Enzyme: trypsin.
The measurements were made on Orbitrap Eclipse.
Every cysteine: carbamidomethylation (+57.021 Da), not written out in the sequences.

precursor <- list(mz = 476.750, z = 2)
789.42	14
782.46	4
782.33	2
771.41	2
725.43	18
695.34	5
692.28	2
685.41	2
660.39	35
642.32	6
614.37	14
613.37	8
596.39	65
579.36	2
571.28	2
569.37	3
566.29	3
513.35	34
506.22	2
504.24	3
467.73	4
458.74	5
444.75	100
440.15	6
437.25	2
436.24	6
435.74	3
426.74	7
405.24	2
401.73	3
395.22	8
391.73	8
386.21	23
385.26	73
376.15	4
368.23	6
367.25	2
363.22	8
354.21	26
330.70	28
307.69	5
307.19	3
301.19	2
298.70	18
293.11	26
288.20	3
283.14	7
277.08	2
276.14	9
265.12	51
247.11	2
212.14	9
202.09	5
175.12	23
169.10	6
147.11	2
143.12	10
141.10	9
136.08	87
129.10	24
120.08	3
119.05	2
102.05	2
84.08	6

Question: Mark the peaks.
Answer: {"imm(K-NH3)": 84.08, "imm(E)": 102.05, "imm(Y)": 136.08, "y1": 175.12, "a2": 265.12, "int M(+15.99)K": 276.14, "int EM(+15.99)": 277.08, "y2": 288.20, "b2": 293.11, "y5-CH4SO^2+": 298.70, "y5^2+": 330.70, "y6-CH4SO^2+": 363.22, "y3-H2O": 367.25, "y3-NH3": 368.23, "b3-CH4SO": 376.15, "y3": 385.26, "y6-H2O^2+": 386.21, "y6^2+": 395.22, "b3": 440.15, "precursor-CH4SO^2+": 444.75, "b4-CH4SO": 504.24, "y4": 513.35, "y5-CH4SO": 596.39, "y5": 660.39, "y6-CH4SO": 725.43, "y6": 789.42}

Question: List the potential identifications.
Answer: YEM(+15.99)KPIR (0.99)

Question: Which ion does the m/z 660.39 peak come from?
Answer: m/z 660.39 corresponds to y5, i.e. the last 5 residues (MKPIR), charge 1+.

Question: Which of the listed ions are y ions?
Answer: y1, y2, y3, y4, y5 and y6.